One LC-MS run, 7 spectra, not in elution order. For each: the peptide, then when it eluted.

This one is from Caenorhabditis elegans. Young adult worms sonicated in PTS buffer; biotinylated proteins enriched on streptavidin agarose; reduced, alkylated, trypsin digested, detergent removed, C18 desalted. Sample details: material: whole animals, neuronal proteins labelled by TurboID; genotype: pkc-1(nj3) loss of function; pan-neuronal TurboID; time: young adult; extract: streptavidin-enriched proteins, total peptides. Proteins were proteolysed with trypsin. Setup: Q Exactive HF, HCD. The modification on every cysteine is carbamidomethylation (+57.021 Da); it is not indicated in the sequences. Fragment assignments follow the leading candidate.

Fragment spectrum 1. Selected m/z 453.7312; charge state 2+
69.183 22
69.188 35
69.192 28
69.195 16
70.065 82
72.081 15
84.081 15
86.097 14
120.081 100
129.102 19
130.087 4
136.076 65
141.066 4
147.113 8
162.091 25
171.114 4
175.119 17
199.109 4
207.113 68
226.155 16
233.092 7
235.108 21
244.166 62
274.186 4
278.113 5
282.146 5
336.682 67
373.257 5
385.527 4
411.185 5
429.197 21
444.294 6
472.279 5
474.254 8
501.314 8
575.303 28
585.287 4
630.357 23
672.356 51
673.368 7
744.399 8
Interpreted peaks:
147.113	y1
244.166	y2
474.254	y4
575.303	y5
672.356	y6
336.682	y6++
235.108	b2
129.102	y1-H2O
130.087	y1-NH3
226.155	y2-H2O
207.113	a2
171.114	int(PT-CO)
199.109	int(PT)
429.197	int(PTTE)
70.065	Imm-P
84.081	Imm-K-NH3
120.081	Imm-F
Peptide call: FSPTTEPK
Confidence: 99%
Recorded at 61.6 min

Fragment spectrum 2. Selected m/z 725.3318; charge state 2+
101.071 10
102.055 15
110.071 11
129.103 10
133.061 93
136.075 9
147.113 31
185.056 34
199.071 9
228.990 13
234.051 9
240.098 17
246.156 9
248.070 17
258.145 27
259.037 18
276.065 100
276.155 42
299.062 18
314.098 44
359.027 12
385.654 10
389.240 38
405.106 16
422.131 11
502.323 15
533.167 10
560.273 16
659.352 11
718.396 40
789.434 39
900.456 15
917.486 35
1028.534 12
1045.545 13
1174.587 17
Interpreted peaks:
147.113	y1
276.155	y2
389.240	y3
502.323	y4
718.396	y6
789.434	y7
917.486	y8
1045.545	y9
1174.587	y10
276.065	b2
405.106	b3
533.167	b4
129.103	y1-H2O
258.145	y2-H2O
900.456	y8-NH3
1028.534	y9-NH3
248.070	a2
101.071	Imm-Q
102.055	Imm-E
Peptide call: DCEQQASEIIEK
Confidence: 99%
Recorded at 77.3 min

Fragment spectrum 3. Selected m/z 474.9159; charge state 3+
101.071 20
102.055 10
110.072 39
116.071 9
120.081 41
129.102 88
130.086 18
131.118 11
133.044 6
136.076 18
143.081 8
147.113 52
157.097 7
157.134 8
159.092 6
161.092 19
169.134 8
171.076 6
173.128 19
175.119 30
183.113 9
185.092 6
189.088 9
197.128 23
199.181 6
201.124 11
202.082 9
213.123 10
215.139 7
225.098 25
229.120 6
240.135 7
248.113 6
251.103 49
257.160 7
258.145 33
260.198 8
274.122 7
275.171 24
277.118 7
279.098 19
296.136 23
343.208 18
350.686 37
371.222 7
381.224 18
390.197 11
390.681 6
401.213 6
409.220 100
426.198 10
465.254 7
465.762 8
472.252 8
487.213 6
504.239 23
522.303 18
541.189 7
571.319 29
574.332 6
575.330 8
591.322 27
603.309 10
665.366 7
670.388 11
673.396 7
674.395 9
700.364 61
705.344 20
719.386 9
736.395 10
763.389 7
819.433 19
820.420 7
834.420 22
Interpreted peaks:
147.113	y1
275.171	y2
390.197	y3
504.239	y4
603.309	y5
700.364	y6
350.686	y6++
225.098	b2
296.136	b3
409.220	b4
522.303	b5
129.102	y1-H2O
130.086	y1-NH3
257.160	y2-H2O
258.145	y2-NH3
487.213	y4-NH3
591.322	b6-H2O
381.224	a4
426.198	int(PVND)
101.071	Imm-Q
110.072	Imm-H
Peptide call: HSAILSNPVNDQK
Confidence: 99%
Recorded at 67.7 min

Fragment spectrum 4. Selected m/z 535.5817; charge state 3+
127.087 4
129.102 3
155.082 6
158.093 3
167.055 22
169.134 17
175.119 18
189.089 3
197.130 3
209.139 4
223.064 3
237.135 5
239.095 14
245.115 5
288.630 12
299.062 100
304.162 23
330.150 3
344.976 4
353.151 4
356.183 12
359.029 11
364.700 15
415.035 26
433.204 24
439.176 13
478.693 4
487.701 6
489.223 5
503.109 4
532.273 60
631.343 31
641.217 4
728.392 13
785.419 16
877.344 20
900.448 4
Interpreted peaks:
175.119	y1
304.162	y2
433.204	y3
532.273	y4
631.343	y5
728.392	y6
364.700	y6++
785.419	y7
900.448	y8
237.135	b2
489.223	b4
245.115	b4++
288.630	b5++
353.151	b6++
877.344	b8
439.176	b8++
487.701	b9++
158.093	y1-NH3
356.183	b3-H2O
478.693	b9-H2O++
209.139	a2
127.087	int(GP-CO)
155.082	int(GP)
169.134	int(PV-CO)
197.130	int(PV)
Peptide call: HVHDSEDGPVVEER
Confidence: 99%
Recorded at 59.1 min

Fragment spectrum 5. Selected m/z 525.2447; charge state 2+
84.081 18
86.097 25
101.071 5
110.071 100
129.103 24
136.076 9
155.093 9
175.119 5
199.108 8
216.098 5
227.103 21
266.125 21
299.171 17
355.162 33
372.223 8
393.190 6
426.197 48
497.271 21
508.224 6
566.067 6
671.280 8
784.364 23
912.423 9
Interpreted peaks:
175.119	y1
393.190	y3
508.224	y4
671.280	y5
784.364	y6
912.423	y7
266.125	b2
86.097	Imm-L/I
101.071	Imm-Q
110.071	Imm-H
136.076	Imm-Y
Peptide call: HQIYDSMR
Confidence: 99%
Recorded at 64.7 min

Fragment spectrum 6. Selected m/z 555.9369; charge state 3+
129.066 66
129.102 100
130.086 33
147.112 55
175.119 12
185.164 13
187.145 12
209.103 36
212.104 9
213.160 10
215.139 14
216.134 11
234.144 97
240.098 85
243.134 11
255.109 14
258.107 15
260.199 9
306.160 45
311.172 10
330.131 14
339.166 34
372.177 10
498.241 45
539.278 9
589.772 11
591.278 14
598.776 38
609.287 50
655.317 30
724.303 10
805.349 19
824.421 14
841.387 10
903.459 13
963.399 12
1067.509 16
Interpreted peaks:
147.112	y1
234.144	y2
609.287	y5
824.421	y7
1067.509	y9
598.776	y10++
655.317	y11++
258.107	b2
129.102	y1-H2O
130.086	y1-NH3
216.134	y2-H2O
591.278	y5-H2O
589.772	y10-H2O++
240.098	b2-H2O
339.166	b3-H2O
185.164	int(VL-CO)
213.160	int(VL)
215.139	int(LE-CO)
243.134	int(LE)
Peptide call: EQVLEDQSKPYDSK
Confidence: 99%
Recorded at 65.0 min

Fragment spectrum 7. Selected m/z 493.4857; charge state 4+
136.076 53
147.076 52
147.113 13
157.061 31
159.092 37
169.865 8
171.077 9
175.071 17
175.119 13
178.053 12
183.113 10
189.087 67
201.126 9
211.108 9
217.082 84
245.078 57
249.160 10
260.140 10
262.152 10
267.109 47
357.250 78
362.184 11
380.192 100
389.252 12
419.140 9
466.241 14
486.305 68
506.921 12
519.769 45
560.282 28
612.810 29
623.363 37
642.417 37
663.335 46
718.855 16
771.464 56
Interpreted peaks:
175.119	y1
389.252	y3
486.305	y4
623.363	y5
519.769	y9++
612.810	y10++
663.335	y11++
175.071	b2
419.140	b4
718.855	y12-NH3++
157.061	b2-H2O
147.076	a2
159.092	Imm-W
Peptide call: SSDEVQTWGDKDHPITR
Confidence: 99%
Recorded at 72.2 min